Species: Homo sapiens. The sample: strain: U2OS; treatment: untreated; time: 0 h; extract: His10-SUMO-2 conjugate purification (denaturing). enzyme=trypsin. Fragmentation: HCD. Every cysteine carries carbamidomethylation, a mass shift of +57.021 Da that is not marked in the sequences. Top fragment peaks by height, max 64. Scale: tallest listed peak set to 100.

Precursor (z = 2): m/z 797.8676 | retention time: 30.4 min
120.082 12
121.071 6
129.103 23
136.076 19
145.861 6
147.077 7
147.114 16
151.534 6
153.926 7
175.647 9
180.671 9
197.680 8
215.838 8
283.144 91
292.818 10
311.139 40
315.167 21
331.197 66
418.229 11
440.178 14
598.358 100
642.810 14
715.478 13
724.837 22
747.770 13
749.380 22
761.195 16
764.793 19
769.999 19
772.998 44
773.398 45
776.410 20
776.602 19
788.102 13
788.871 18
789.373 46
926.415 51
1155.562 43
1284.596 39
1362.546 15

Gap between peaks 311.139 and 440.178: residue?
Taking the difference yields 129.039, in agreement with glutamate (E), residue mass 129.043.

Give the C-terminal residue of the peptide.
Residue: lysine (K).

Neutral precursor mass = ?
1593.721 Da, found by subtracting 1.00728 from the m/z and multiplying the difference by 2.

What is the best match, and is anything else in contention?
FYETKEESYSPSK
ID confidence: 99%

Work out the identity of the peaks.
147.114 y1 +K; 331.197 y3 +PS; 418.229 y4 +S; 926.415 y8; 1155.562 y10 +TK; 1284.596 y11 +E; 642.810 y11++; 311.139 b2 +FY; 440.178 b3 +E; 129.103 y1-H2O; 283.144 a2; 788.871 precursor-H2O++; 120.082 imm F; 136.076 imm Y